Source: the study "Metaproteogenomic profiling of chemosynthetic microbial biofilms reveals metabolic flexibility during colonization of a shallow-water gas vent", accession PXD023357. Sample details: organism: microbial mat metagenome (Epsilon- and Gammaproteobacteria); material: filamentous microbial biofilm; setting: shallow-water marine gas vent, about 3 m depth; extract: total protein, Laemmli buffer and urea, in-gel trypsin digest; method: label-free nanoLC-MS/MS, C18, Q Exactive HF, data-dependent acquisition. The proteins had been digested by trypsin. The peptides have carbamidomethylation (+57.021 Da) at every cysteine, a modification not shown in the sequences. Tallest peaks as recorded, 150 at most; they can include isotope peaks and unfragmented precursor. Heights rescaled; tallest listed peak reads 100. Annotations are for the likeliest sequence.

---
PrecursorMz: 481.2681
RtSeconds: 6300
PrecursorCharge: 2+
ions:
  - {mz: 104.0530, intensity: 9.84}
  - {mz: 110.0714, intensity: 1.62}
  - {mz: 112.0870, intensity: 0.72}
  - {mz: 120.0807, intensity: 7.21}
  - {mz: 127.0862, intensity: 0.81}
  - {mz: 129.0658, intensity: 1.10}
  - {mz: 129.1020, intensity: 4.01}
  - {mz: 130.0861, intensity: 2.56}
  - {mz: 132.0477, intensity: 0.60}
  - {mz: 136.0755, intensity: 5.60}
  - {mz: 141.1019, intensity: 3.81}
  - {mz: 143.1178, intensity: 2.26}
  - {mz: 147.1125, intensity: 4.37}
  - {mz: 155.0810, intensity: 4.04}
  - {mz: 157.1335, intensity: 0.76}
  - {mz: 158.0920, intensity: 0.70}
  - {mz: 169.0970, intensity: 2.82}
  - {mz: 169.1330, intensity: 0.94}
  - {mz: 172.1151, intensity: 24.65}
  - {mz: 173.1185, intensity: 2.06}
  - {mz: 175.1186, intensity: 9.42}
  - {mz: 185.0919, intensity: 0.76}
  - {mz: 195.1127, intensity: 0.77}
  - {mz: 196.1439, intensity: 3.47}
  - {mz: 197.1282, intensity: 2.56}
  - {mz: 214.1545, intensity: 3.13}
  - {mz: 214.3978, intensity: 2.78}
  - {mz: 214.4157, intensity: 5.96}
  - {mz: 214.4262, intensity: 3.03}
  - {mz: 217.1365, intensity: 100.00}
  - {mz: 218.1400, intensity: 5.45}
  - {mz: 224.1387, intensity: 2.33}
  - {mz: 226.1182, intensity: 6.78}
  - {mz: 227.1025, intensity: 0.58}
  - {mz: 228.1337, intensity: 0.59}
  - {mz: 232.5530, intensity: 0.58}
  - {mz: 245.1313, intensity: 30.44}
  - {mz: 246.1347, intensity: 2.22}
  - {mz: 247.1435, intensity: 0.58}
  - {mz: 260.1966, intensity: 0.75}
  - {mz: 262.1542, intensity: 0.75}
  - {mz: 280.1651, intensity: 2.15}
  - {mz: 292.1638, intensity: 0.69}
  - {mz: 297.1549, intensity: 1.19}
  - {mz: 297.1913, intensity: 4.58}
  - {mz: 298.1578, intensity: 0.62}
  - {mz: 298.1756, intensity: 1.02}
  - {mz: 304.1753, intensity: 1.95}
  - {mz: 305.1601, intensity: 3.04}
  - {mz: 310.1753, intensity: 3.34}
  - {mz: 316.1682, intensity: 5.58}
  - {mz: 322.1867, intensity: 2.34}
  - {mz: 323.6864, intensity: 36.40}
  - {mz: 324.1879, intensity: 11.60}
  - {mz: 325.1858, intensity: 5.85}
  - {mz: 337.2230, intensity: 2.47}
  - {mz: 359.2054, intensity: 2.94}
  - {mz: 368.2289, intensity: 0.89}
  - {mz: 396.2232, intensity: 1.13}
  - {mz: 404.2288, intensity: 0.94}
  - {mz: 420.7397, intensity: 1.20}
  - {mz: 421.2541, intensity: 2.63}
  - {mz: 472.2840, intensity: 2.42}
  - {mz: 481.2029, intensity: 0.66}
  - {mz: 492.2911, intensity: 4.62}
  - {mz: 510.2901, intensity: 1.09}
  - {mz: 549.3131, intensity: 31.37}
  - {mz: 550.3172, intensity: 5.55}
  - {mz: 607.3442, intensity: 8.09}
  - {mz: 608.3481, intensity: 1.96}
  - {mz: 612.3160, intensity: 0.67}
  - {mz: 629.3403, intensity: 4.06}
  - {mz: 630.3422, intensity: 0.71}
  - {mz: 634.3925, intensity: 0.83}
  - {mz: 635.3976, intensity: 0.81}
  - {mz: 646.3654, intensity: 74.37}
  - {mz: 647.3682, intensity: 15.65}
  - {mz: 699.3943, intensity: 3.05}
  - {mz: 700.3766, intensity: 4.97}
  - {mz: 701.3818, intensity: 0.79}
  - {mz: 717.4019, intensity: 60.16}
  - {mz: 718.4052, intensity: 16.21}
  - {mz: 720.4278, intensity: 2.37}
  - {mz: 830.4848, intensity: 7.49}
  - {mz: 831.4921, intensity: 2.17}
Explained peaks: y1 (175.1186), y2 (322.1867), y3 (421.2541), y4 (492.2911), y5 (549.3131), y6 (646.3654), y6^2 (323.6864), y7 (717.4019), y7^2 (359.2054), y8 (830.4848), b2 (245.1313), b3 (316.1682), y1-17 (158.0920), y2-18 (304.1753), y2-17 (305.1601), y3-17 (404.2288), y6-17 (629.3403), y7-17 (700.3766), a2 (217.1365), internal PG-28 (127.0862), internal GA (129.0658), internal AP-28 (141.1019), internal PG (155.0810), internal AP (169.0970), internal APG (226.1182), internal GAV (228.1337), internal VF (247.1435), internal APGA (297.1549), internal PGAV (325.1858), immonium M (104.0530), immonium R-17 (112.0870), immonium F (120.0807), a2 isotope (218.1400), b2 isotope (246.1347), y6^2 isotope (324.1879), y5 isotope (550.3172), y6-17 isotope (630.3422), y6 isotope (647.3682), y7-17 isotope (701.3818), y7 isotope (718.4052), y8 isotope (831.4921)
Best hit: MIAPGAVFR [0.99]
Modifications: none
Precursor error: +0.1 ppm
Intensity explained: 81%
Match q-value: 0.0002
Measured neutral mass: 960.522 Da